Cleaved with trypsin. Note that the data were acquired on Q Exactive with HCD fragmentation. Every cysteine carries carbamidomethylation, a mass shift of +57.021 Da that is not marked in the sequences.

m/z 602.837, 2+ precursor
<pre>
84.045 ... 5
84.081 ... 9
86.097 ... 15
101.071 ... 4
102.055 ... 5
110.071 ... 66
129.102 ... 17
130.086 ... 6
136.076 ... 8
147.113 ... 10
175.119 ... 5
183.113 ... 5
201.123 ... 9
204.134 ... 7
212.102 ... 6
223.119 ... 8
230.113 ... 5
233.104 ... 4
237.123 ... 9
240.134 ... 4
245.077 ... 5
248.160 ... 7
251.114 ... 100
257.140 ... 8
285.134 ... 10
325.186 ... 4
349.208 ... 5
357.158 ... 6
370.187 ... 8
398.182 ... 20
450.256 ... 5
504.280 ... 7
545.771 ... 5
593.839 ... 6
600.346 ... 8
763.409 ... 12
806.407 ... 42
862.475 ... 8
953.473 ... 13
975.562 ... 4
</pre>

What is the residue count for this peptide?
The peptide has 11 residues.

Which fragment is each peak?
175.119 = y1+, 600.346 = y6+, 862.475 = y8+, 975.562 = y9+, 230.113 = b2+, 212.102 = b2-H2O+, 325.186 = b3-H2O+, 101.071 = a1+, 84.045 = immonium Q-NH3, 86.097 = immonium L/I, 136.076 = immonium Y

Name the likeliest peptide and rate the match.
1) QTIVYSAPAVR, 99%

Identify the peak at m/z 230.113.
mz=230.113; ion=b2+; description=the first 2 residues (QT), charge 1+

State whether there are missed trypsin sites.
There are none.

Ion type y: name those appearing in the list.
y1, y6, y8 and y9.

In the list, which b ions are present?
b2.